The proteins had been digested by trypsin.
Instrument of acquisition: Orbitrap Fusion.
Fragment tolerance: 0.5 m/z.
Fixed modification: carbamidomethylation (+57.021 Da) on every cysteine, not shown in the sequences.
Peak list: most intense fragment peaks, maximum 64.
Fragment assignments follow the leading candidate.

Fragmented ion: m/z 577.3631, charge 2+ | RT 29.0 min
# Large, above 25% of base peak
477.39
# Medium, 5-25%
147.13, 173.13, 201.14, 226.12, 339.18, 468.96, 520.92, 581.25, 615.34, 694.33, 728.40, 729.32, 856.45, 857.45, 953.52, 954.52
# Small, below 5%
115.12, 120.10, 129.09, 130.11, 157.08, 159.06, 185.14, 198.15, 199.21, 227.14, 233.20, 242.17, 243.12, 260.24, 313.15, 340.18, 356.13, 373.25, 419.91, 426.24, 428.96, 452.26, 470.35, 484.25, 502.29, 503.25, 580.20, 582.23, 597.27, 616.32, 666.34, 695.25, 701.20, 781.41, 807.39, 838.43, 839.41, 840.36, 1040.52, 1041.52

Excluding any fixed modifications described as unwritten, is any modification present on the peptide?
Negative.

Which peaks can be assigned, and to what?
* 147.13 = y1 +K
* 260.24 = y2 +I
* 373.25 = y3 +L
* 502.29 = y4 +E
* 615.34 = y5 +L
* 728.40 = y6 +I
* 856.45 = y7 +Q
* 953.52 = y8 +P
* 477.39 = y8^2
* 1040.52 = y9 +S
* 520.92 = y9^2
* 201.14 = b2 +IS
* 781.41 = b7
* 129.09 = y1-18
* 839.41 = y7-17
* 173.13 = a2
* 503.25 = y4 M+1
* 616.32 = y5 M+1
* 729.32 = y6 M+1
* 840.36 = y7-17 M+1
* 857.45 = y7 M+1
* 954.52 = y8 M+1
* 1041.52 = y9 M+1

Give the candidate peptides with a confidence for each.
{"ISPQILELIK": "high"}

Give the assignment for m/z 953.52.
The peak at m/z 953.52 belongs to y8, i.e. the last 8 residues (PQILELIK), charge 1+.

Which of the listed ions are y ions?
y1, y2, y3, y4, y5, y6, y7, y8 and y9.